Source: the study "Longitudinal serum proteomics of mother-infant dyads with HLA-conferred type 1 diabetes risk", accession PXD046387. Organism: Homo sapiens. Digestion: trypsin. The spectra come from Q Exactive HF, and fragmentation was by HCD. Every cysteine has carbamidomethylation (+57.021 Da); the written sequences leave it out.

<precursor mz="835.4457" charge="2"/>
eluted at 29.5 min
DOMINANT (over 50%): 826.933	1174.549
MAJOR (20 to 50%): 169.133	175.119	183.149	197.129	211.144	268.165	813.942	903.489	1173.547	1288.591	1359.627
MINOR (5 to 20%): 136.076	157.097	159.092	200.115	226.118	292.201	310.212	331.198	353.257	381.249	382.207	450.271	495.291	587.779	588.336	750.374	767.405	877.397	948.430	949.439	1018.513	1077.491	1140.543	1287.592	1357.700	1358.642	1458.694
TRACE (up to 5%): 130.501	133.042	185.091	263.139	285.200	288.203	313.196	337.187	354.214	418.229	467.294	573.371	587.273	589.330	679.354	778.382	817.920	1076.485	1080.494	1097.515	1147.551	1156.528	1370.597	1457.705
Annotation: 175.119 y1 +R, 573.371 y5, 903.489 y9, 1018.513 y10 +D, 1147.551 y11 +E, 1357.700 y13 +PI, 679.354 y13++, 200.115 b1 +[Carbamyl]-R, 313.196 b2 +I, 767.405 b6, 1097.515 b10, 750.374 b6-NH3, 1080.494 b10-NH3, 285.200 a2, 826.933 prec-NH3++
Suggested sequence: [Carbamyl]-RIPIEDGSGEVVLSR
Assignment confidence: 0.85
PTMs: carbamylation on the N-terminus
Precursor error: -1.6 ppm
Explained intensity: 21%
Bonds covered: 7 of 14
Stretches of unproven order: P3-I4, G7-E10, V11-S14